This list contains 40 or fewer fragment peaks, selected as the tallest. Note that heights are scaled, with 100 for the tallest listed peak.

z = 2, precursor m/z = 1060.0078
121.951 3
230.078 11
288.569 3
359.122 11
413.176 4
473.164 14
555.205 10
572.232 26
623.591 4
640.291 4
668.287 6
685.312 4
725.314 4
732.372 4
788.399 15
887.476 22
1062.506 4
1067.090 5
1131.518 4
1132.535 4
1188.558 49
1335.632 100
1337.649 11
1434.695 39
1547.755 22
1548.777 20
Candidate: NDENVLVFGEDVGVN[Ammonia-loss]GGVFR (prob. 0.35)
Peak annotations: y8 788.399; y9 887.476; y12 1188.558; y13 1335.632; y14 1434.695; y15 1547.755; b2 230.078; b3 359.122; b4 473.164; b5 572.232; b6 685.312; b5-NH3 555.205; b6-NH3 668.287

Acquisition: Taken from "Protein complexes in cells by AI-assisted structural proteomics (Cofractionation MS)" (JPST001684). Sample species: Bacillus subtilis subsp. subtilis str. 168. Sample details: strain: 168. The protease here was trypsin. Acquisition instrument: Q Exactive.